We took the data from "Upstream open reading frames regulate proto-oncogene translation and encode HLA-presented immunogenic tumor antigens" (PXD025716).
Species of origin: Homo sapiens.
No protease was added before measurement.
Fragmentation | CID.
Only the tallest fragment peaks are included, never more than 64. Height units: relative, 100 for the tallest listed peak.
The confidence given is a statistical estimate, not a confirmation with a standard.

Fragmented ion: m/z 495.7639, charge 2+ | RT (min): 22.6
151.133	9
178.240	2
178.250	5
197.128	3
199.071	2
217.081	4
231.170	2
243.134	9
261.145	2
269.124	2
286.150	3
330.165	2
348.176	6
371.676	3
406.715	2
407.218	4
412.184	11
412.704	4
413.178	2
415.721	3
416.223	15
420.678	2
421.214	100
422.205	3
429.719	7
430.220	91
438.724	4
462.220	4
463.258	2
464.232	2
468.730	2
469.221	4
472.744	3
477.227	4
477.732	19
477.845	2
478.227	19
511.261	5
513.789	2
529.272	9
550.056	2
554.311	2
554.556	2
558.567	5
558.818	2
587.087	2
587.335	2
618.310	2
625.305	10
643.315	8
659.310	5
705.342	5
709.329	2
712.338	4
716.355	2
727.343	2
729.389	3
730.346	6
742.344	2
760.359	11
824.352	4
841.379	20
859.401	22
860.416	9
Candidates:
1. ARSTDQTVL | high
Modifications: none | Chemical formula: C40H71N13O16 | Precursor error: -0.9 ppm | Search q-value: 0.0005 | Source protein: Ran-binding protein 9 (RANBP9, Q96S59) | Residues: 390-398 | Species: Homo sapiens | Measured neutral mass: 989.513 Da
Fragment ions:
421.214	b8-H2O^2
430.220	b8^2
416.223	b4
760.359	b7
659.310	b6
217.081	int(TD)
371.676	b7-H2O^2
199.071	int(TD-H2O)
742.344	b7-H2O
330.165	b6^2
231.170	y2
Likely also present: ERSGVNSEL [z=2] - y2 261.145, b2 286.150, y3 348.176, y4 462.220, b5 529.272, y6 618.310, b6 643.315, y7 705.342, b7 730.346